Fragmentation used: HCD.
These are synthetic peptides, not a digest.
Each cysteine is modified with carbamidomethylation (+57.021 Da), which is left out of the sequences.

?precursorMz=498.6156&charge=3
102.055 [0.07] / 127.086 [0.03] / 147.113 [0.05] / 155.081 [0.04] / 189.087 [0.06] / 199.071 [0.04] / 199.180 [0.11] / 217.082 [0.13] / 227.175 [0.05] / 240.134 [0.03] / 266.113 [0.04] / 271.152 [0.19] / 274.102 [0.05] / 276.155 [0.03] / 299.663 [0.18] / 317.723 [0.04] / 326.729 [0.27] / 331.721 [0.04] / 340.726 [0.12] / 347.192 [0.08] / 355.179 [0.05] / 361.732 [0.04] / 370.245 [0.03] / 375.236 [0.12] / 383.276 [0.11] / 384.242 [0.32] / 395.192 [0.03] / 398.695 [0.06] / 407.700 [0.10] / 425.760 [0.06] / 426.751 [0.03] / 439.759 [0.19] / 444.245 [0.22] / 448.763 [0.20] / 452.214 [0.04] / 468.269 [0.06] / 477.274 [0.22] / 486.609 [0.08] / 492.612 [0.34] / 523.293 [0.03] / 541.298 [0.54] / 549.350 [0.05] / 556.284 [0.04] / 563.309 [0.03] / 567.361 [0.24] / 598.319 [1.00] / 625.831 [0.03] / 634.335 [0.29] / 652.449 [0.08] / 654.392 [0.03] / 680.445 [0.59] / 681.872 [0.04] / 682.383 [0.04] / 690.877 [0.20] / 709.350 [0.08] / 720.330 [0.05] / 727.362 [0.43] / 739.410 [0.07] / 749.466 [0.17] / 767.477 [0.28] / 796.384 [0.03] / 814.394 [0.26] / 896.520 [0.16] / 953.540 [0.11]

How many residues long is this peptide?
The peptide has 14 residues.

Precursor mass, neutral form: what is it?
1492.825 Da, calculated as (m/z − 1.00728) × 3.

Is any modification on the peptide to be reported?
No, nothing to report.

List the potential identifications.
LLRPSLSEGPPAEK - near certain, 99%

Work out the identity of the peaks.
y1: 147.113
y2: 276.155
y3: 347.192
y4: 444.245
y5: 541.298
y5 2+: 271.152
y6: 598.319
y6 2+: 299.663
y7: 727.362
y8: 814.394
y8 2+: 407.700
y11 2+: 556.284
y12 2+: 634.335
y13 2+: 690.877
b2: 227.175
b3: 383.276
b5: 567.361
b6: 680.445
b6 2+: 340.726
b7: 767.477
b7 2+: 384.242
b8: 896.520
b8 2+: 448.763
b9: 953.540
b9 2+: 477.274
y5-H2O: 523.293
y7-H2O: 709.350
y7-H2O 2+: 355.179
y8-H2O: 796.384
y8-H2O 2+: 398.695
y13-H2O 2+: 681.872
b5-H2O: 549.350
b6-H2O 2+: 331.721
b7-H2O: 749.466
b7-H2O 2+: 375.236
b8-H2O 2+: 439.759
b9-H2O 2+: 468.269
a2: 199.180
a6: 652.449
precursor-H2O 3+: 492.612
int. GP-CO: 127.086
int. GP: 155.081
int. SE-CO: 189.087
int. SE-H2O: 199.071
int. SE: 217.082
int. SEG: 274.102
int. PPAE: 395.192
immonium E: 102.055

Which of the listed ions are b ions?
b2, b3, b5, b6, b7, b8 and b9.

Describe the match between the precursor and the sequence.
The error is 0.0 ppm, given a calculated m/z of 498.6156.

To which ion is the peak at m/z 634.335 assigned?
The ion observed at m/z 634.335 is y12 2+. It represents the last 12 residues (RPSLSEGPPAEK), charge 2+.